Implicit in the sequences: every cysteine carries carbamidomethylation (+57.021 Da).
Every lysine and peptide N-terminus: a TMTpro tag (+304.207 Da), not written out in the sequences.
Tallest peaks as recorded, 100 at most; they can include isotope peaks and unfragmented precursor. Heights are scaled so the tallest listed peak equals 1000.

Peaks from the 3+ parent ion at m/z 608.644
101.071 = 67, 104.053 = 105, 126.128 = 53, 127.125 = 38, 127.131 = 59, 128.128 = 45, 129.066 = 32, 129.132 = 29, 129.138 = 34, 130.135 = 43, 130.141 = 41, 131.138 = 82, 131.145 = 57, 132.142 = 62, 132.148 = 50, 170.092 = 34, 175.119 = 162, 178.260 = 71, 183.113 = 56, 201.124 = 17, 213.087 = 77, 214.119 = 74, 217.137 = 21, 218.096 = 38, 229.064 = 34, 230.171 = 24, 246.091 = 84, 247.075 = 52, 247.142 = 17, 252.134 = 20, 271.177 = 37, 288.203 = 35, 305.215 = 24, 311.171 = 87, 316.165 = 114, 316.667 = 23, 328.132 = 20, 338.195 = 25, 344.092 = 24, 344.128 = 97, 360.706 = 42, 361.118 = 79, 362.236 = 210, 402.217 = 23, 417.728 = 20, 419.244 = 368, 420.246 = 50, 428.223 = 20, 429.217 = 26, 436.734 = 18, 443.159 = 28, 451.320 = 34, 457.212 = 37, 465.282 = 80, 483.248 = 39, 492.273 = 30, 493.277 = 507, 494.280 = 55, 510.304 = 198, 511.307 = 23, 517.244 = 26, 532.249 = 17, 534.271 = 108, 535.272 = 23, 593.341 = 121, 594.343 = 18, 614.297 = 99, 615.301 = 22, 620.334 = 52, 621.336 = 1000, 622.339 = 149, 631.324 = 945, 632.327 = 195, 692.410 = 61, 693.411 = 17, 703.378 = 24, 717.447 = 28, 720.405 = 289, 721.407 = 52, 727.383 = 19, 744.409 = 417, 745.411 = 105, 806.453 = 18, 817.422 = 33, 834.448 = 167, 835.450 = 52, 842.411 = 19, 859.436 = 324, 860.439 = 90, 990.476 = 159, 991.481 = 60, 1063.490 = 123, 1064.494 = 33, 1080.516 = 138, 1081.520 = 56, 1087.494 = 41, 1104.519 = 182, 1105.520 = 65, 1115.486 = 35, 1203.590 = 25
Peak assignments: y1 = 175.119 | y2 = 288.203 | y3 = 419.244 | y4 = 534.271 | y5 = 631.324 | y5(2+) = 316.165 | y6 = 744.409 | y7 = 859.436 | y8 = 990.476 | y9 = 1104.519 | y10 = 1203.590 | b1 = 362.236 | b2 = 493.277 | b3 = 621.336 | b4 = 720.405 | b5 = 834.448 | b7 = 1080.516 | y2-NH3 = 271.177 | y3-NH3 = 402.217 | y4-NH3 = 517.244 | y5-NH3 = 614.297 | y6-NH3 = 727.383 | y7-NH3 = 842.411 | y9-NH3 = 1087.494 | b4-NH3 = 703.378 | b5-NH3 = 817.422 | b7-NH3 = 1063.490 | a2 = 465.282 | a3 = 593.341 | a4 = 692.410 | a5 = 806.453 | PD internal = 213.087 | VN internal = 214.119 | NM-CO internal = 218.096 | NM internal = 246.091 | MD internal = 247.075 | PDM internal = 344.128 | NMD internal = 361.118 | MDIP internal = 457.212 | Q immonium = 101.071 | M immonium = 104.053 | intact tag = 305.215 | tag reporter = 126.128 | tag reporter = 127.125 | tag reporter = 127.131 | tag reporter = 128.128 | tag reporter = 129.132 | tag reporter = 129.138 | tag reporter = 130.135 | tag reporter = 130.141 | tag reporter = 131.138 | tag reporter = 131.145 | tag reporter = 132.142 | tag reporter = 132.148 | y5(2+) isotope = 316.667 | y3 isotope = 420.246 | b2 isotope = 494.280 | y4 isotope = 535.272 | a3 isotope = 594.343 | y5-NH3 isotope = 615.301 | b3 isotope = 622.339 | y5 isotope = 632.327 | a4 isotope = 693.411 | b4 isotope = 721.407 | y6 isotope = 745.411 | b5 isotope = 835.450 | y7 isotope = 860.439 | y8 isotope = 991.481 | b7-NH3 isotope = 1064.494 | b7 isotope = 1081.520 | y9 isotope = 1105.520
Likeliest peptide: GMQVNMDIPDMLR - confident
Molecular formula: C70[13C]7H131N19[15N]2O23S3
Calculated mass: 1822.9064 Da
Matched intensity: 88%
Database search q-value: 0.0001
Source protein: Nebulette (Nebl, B7ZCI2)
Taxon: Mus musculus
Precursor neutral mass: 1822.910 Da

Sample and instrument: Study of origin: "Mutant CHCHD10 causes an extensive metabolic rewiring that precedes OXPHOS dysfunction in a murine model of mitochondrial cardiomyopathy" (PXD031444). The sample derives from Mus musculus. Experimental condition: material: heart. Proteins were cut into peptides with trypsin. Instrument: Orbitrap Fusion Lumos, HCD.